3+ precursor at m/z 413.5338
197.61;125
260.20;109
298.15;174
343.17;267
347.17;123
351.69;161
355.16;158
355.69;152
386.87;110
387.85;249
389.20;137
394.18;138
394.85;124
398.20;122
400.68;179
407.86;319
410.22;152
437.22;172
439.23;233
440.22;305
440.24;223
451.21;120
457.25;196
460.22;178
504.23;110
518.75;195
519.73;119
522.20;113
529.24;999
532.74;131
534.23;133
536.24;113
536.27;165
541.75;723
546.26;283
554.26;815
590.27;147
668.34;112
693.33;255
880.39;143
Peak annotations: 439.23 (y3 +TYR); 554.26 (y4 +D); 355.69 (y5++ +R); 343.17 (b2 +(+57.02)-RE); 529.24 (b4 +AD); 400.68 (b6++ +RD); 451.21 (b7++ +T); 532.74 (b8++ +Y); 536.24 (y4-H2O); 693.33 (y5-NH3); 347.17 (y5-NH3++); 504.23 (y8-H2O++); 407.86 (parent-NH3+++)
Peptide: (+57.02)-READRDTYR
How sure: 0.45
Next best: RE(+57.02)ADRDTYR, 0.20; READ(+57.02)RDTYR, 0.05

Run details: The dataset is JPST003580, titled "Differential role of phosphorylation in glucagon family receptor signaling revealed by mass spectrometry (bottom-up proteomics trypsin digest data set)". Species: Homo sapiens. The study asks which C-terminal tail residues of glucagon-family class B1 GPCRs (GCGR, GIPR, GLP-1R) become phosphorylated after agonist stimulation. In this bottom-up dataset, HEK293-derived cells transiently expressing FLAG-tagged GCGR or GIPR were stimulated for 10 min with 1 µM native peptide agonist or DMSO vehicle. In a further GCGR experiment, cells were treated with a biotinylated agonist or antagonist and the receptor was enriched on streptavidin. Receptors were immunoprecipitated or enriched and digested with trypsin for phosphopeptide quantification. Recorded for this sample: strain: FreeStyle 293-F; material: cells; treatment: glucagon (1-29); dose: 1 µM; time: 10 min. Cleaved with trypsin.